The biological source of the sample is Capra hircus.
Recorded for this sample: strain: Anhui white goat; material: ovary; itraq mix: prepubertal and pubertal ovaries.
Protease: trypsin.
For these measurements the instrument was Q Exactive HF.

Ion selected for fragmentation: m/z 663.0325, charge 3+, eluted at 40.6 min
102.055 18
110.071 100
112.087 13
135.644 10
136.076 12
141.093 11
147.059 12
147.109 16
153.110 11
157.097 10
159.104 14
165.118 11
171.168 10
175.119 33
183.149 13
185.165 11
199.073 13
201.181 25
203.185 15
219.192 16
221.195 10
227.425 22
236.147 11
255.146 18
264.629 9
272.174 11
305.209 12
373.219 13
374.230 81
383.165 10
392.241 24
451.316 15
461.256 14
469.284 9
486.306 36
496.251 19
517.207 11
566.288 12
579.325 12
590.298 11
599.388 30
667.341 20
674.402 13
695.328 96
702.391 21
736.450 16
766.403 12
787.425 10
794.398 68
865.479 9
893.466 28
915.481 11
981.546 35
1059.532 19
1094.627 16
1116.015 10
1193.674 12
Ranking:
- [iTRAQ8plex]-SC[Propionamide]EVVIGSTHILTPR | 0.90
Modified residues: an iTRAQ 8-plex tag on the N-terminus and propionamide on C2; Theoretical neutral mass: 1986.0875 Da; Error: -5.9 ppm; Cleavages seen: 12 of 14; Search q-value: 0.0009; Protein match: Syntaxin binding protein 3 (STXBP3, A0A452EAT9); Protein positions: 557-571; Taxon: Capra hircus; Neutral mass: 1986.076 Da; Order taken from the database: G7-T9
Peak labels: y1 +R = 175.119, y2 +P = 272.174, y3 +T = 373.219, y4 +L = 486.306, y5 +I = 599.388, y6 +H = 736.450, y9 +GST = 981.546, y10 +I = 1094.627, b1 +[iTRAQ8plex]-S = 392.241, b2 +C[Propionamide] = 566.288, b3 +E = 695.328, b4 +V = 794.398, b5 +V = 893.466, y2-NH3 = 255.146, y4-NH3 = 469.284, y13-H2O++ = 702.391, a3 = 667.341, a4 = 766.403, a5 = 865.479, int GSTH = 383.165, imm. E = 102.055, imm. H = 110.071, imm. R-NH3 = 112.087